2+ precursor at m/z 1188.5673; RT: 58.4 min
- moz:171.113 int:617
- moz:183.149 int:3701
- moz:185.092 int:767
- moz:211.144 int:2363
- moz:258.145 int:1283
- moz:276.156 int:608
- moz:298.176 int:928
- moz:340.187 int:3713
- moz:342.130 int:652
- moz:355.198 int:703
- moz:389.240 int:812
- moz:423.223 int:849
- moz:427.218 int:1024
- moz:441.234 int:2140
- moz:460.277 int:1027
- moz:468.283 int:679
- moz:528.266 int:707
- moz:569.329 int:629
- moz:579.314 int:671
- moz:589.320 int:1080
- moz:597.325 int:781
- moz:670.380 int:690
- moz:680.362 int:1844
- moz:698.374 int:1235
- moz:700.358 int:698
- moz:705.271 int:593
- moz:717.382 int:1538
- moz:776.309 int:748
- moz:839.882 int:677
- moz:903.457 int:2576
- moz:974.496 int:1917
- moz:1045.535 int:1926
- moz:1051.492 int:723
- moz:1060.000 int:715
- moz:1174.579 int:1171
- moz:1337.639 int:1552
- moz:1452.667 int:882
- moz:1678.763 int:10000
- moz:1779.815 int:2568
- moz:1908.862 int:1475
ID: GLSPIETPEDYEAAWQEALEK - secure
Modifications: none
Calculated mass: 2375.1169 Da
Mass error: +1.3 ppm
Explained intensity: 96%
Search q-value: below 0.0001
Protein: Protein translocase subunit SecA (secA, Q0RR55)
Position in protein: 511-531
Species: Frankia alni
Order not fixed by the main ion series: G1-L2, P8-E9, E20-K21
Matched peaks: 171.113 = b(2) | 183.149 = internal PI-28 | 185.092 = internal SP | 211.144 = internal PI | 258.145 = b(3) | 276.156 = y(2) | 298.176 = internal LSP | 340.187 = internal PIE | 342.130 = internal PED | 355.198 = b(4) | 389.240 = y(3) | 427.218 = internal SPIE | 441.234 = internal PIET | 460.277 = y(4) | 468.283 = b(5) | 569.329 = a(6) | 579.314 = b(6)-18 | 589.320 = y(5) | 597.325 = b(6) | 670.380 = a(7) | 680.362 = b(7)-18 | 698.374 = b(7) | 700.358 = y(6)-17 | 705.271 = internal PEDYEA | 717.382 = y(6) | 839.882 = y(14)^2 | 903.457 = y(7) | 974.496 = y(8) | 1045.535 = y(9) | 1051.492 = y(18)-17^2 | 1060.000 = y(18)^2 | 1174.579 = y(10) | 1337.639 = y(11) | 1452.667 = y(12) | 1678.763 = y(14) | 1779.815 = y(15) | 1908.862 = y(16)

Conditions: The biological material was derived from Frankia alni ACN14a. Experimental condition: strain: ACN14a. Peptides were generated by digestion with trypsin. Spectra from Q Exactive.